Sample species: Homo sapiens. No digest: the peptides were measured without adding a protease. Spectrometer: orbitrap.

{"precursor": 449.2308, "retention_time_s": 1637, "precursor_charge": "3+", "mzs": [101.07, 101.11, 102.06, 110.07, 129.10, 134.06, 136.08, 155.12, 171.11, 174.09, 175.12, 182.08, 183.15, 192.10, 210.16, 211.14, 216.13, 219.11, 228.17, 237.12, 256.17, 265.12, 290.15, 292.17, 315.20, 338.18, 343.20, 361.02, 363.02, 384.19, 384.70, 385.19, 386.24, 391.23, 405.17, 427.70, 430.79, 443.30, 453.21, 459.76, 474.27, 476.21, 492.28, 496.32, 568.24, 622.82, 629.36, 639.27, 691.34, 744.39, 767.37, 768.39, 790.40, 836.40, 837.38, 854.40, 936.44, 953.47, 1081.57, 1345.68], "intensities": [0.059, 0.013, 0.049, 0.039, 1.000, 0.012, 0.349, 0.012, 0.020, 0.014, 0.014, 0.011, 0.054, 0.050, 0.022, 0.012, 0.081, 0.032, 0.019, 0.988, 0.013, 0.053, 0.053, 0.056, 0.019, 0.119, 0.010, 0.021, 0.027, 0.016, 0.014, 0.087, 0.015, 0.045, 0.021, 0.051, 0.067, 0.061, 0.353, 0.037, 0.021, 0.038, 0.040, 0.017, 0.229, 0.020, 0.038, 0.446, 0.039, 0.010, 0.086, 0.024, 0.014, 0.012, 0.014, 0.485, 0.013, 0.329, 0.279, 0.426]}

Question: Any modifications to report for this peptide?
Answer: The answer is no.

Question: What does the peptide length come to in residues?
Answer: Residues: 11.

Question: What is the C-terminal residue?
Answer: Y, tyrosine.

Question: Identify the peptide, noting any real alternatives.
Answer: TYKVSKADDRY, probability 0.99

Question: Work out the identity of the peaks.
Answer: imm. K = 101.11; imm. Y = 136.08; y(1) = 182.08; int SK = 216.13; int KV = 228.17; a(2) = 237.12; b(2) = 265.12; int YK = 292.17; int KVS = 315.20; y(2) = 338.18; y(6)++ = 384.19; int VSKA = 386.24; int YKV = 391.23; y(7)++ = 427.70; int KVSK = 443.30; y(3) = 453.21; b(4)-H2O = 474.27; b(4) = 492.28; y(4) = 568.24; y(10)++ = 622.82; y(5) = 639.27; y(6) = 767.37; y(7)-H2O = 836.40; y(7)-NH3 = 837.38; y(7) = 854.40; y(8)-NH3 = 936.44; y(8) = 953.47; y(9) = 1081.57; prec = 1345.68

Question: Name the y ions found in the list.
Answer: y1, y2, y3, y4, y5, y6, y7, y8, y9 and y10.

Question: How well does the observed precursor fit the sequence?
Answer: With a calculated m/z of 449.2297, the error comes to +2.4 ppm.

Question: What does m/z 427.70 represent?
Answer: The peak at m/z 427.70 comes from y(7)++, that is, the last 7 residues (SKADDRY), charge 2+.